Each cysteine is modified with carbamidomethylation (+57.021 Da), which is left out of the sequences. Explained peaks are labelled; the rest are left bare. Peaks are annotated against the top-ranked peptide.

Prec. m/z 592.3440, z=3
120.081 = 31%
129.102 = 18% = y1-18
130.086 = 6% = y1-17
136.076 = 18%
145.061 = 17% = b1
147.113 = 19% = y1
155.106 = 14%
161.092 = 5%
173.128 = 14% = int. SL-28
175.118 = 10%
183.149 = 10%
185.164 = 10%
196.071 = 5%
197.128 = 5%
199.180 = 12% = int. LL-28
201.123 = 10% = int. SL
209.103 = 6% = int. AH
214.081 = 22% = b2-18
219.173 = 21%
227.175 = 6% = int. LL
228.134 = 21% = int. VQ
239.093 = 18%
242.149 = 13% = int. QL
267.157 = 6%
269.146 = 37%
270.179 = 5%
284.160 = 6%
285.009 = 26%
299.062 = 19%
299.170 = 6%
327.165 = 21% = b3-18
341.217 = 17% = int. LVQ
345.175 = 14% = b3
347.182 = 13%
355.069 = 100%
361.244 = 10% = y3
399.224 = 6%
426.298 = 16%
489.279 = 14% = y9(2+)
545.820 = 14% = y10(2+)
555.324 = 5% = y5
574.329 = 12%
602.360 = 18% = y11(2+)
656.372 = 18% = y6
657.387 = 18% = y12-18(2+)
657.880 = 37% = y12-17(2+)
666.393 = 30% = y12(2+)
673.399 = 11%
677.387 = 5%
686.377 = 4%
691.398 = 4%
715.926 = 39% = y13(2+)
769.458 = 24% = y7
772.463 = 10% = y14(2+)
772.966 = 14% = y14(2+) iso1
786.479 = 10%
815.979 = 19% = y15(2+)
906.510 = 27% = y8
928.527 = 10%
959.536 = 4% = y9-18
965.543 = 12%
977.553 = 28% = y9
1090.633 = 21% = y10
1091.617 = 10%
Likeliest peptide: [Carbamyl]-TSLVQLLAHLTGHTLK
Probability correct: 99%
Modified residues: carbamylation on the N-terminus; Monoisotopic mass: 1774.0101 Da; Mass error: +0.0 ppm; Explained intensity: 55%; From protein: Midasin (MDN1, Q9NU22); Location: 2073-2088; Species: Homo sapiens; Measured neutral mass: 1774.010 Da; Stretches of unproven order: G12-H13, T14-L15

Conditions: The biological source of the sample is Homo sapiens. Sample details: run type: fraction series; strain: HEK293; material: cells; dose: 1 mg peptide; fraction: 06. For digestion, trypsin was used. Fragmentation: HCD.